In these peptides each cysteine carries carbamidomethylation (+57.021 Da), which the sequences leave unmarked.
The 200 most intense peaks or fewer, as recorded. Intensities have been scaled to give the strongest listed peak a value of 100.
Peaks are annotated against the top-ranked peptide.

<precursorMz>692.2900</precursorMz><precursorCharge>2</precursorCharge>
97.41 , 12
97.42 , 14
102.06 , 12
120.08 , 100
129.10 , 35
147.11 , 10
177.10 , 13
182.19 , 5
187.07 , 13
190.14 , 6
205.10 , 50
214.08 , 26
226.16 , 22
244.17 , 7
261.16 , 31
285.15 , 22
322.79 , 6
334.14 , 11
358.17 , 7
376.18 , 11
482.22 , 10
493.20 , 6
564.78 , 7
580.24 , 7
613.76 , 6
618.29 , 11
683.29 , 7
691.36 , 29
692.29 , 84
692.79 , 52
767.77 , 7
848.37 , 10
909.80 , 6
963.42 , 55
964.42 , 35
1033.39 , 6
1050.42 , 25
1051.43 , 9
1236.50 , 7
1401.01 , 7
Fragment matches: 102.06 (immonium E), 120.08 (immonium F), 129.10 (y1-H2O), 147.11 (y1), 177.10 (a2), 187.07 (internal-GE), 205.10 (b2), 261.16 (y2), 334.14 (b3), 358.17 (y3-H2O), 376.18 (y3), 618.29 (y5), 692.29 (prec++), 692.79 (prec++ isotope), 848.37 (y7), 1050.42 (y9), 1051.43 (y9 isotope), 1236.50 (y11)
Candidate: FGESDTENQN(deam)NK
P(correct): 85%
Next best: FGESDTEN(deam)QNNK (5%)
Same sequence; the site is what is uncertain.
Modified residues: deamidation on N10 | Molecular formula: C55H82N16O26 | Calculated monoisotopic mass: 1382.5586 Da | Bonds covered: 8 of 11 | Protein match: Eukaryotic translation initiation factor 2-alpha kinase 1 (EIF2AK1, Q9BQI3) | Residues: 292-303 | Taxon: Homo sapiens | Order not shown by the fragments: S4-D5, T6-E7, N8-Q9

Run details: Source organism: Homo sapiens. Cultured erythroid cells from cord blood progenitors sampled over days of differentiation; protein digestion with strong cation exchange fractionation into 4 fractions; LC-MS/MS on Q Exactive, label-free quantification. Experimental condition: material: cord blood-derived erythroid cells; fraction: SCX fraction 1; method: Q Exactive, label-free. enzyme=trypsin. Fragmentation by HCD.